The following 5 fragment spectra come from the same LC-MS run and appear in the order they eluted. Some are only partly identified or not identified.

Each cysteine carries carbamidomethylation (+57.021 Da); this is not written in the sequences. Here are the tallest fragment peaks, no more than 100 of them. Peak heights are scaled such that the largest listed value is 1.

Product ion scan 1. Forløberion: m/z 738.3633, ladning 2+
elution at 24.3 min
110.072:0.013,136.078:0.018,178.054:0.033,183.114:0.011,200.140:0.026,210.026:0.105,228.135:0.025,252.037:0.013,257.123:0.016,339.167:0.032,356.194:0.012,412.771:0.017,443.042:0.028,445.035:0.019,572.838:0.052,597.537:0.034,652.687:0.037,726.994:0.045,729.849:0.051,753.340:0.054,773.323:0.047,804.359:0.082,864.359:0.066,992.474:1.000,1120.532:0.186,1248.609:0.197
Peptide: QVQQPAAAAAAGGGEK with a sodium ion in place of a proton (+21.982 Da) (unlocalised)
Confidence in the match: 0.40
Also possible: none of these (prob. 0.60)
Observed mass: 1474.712 Da
Explained peaks: y9 (753.340), y12 (992.474), y13 (1120.532), y14 (1248.609), b2 (228.135), b3 (356.194), b3-NH3 (339.167), a2 (200.140), p-NH3++ (729.849), internal-QQ (257.123)

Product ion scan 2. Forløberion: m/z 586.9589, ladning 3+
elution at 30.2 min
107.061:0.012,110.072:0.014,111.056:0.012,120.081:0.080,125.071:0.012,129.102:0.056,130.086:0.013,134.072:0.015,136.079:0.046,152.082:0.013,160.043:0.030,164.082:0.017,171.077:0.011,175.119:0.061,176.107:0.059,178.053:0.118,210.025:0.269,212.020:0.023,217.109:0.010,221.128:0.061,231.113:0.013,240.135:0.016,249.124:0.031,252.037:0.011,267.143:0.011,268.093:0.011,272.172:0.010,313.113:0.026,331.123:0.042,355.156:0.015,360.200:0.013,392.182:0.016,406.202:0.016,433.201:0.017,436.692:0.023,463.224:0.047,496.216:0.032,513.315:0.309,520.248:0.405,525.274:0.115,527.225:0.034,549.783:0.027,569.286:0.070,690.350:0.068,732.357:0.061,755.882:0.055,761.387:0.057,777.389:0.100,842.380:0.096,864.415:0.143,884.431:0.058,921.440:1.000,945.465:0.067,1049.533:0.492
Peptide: FTSSSSIKGSSGLGGGSSR
Confidence in the match: 0.99
Mods: none
Observed mass: 1757.855 Da
Explained peaks: y1 (175.119), y4 (406.202), y5 (463.224), y6 (520.248), y8 (690.350), y9 (777.389), y10 (864.415), y11 (921.440), y12 (1049.533), y12++ (525.274), y17++ (755.882), b2 (249.124), b2-H2O (231.113), a2 (221.128), F immonium (120.081)

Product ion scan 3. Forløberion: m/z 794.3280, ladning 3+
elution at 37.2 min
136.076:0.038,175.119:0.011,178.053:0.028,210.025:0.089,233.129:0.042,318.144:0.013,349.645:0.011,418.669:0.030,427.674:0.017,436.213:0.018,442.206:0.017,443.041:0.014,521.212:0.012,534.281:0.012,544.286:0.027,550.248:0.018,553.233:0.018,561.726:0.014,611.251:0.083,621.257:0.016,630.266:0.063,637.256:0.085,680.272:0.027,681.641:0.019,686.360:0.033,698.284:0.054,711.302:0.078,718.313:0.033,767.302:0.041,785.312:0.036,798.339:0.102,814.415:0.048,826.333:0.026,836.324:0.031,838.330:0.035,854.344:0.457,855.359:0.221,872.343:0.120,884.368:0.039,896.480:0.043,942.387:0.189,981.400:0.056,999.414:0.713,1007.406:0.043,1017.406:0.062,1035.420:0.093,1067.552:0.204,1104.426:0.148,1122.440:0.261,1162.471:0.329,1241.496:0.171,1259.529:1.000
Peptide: HGSGSGQSSSYSPYGSGSGW[+31.9898]SSSR
Confidence in the match: 0.90
Mods: dioxidation on W20
Observed mass: 2379.962 Da
Explained peaks: y1 (175.119), y4 (436.213), y6 (711.302), y7 (798.339), y8 (855.359), y9 (942.387), y10 (999.414), y11 (1162.471), y12 (1259.529), y12++ (630.266), b7 (611.251), b8 (698.284), b8++ (349.645), b9 (785.312), b10 (872.343), b11 (1035.420), b12 (1122.440), b12++ (561.726), y5-NH3 (637.256), y8-NH3 (838.330), y10-H2O (981.400), y12-H2O (1241.496), y12-H2O++ (621.257), b8-H2O (680.272), b9-H2O (767.302), b10-H2O (854.344), b10-H2O++ (427.674), b11-H2O (1017.406), b12-H2O (1104.426), internal-PYG (318.144), Y immonium (136.076)

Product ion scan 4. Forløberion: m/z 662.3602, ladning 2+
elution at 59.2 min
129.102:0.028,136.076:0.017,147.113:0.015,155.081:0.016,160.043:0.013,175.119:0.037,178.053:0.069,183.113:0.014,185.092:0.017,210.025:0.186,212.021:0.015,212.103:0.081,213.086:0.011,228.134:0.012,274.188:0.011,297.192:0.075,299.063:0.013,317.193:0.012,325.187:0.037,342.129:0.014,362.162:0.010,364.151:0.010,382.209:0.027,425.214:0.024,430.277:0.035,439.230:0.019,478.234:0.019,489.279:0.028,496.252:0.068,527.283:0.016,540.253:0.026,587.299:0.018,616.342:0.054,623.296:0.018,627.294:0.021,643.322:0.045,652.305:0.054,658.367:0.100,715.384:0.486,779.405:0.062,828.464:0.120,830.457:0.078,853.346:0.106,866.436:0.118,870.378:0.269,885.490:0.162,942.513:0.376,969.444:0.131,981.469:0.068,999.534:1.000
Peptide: [+26.0157]-AGGLGGGLGGGNIAAR
Confidence in the match: 0.85
Also possible: none of these (prob. 0.15)
Mods: an acetaldehyde adduct on the N-terminus
Observed mass: 1322.706 Da
Explained peaks: y1 (175.119), y3 (317.193), y4 (430.277), y7 (658.367), y8 (715.384), y9 (828.464), y10 (885.490), y11 (942.513), y12 (999.534), b2 (155.081), b3 (212.103), b4 (325.187), b5 (382.209), b6 (439.230), b7 (496.252), a4 (297.192), internal-NI (228.134)

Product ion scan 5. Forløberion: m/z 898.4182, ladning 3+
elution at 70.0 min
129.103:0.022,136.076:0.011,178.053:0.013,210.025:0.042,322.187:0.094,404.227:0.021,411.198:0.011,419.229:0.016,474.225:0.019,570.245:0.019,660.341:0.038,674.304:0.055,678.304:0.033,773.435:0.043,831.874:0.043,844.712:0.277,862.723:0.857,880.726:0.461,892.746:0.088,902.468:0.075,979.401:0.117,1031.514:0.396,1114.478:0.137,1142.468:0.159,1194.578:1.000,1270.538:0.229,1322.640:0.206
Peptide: SRTEAESW[+31.9898]YQTKYEELQQTAGR
Confidence in the match: 0.85
Also possible: none of these (prob. 0.15)
Mods: dioxidation on W8
Observed mass: 2692.233 Da
Explained peaks: y4 (404.227), y6 (660.341), y7 (773.435), y8 (902.468), y9 (1031.514), y10 (1194.578), b4 (474.225), b6 (674.304), b8 (979.401), b9 (1142.468), b10 (1270.538), b13++ (831.874), a9 (1114.478), p-NH3+++ (892.746), Y immonium (136.076)

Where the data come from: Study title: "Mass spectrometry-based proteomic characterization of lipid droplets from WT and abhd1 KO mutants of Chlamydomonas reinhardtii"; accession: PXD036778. The sample originates from Chlamydomonas reinhardtii. Sample conditions: material: isolated lipid droplets; treatment: nitrogen starvation; genotype: abhd1-1 knockout. Proteins were subjected to digestion with trypsin. Source instrument: Q Exactive HF.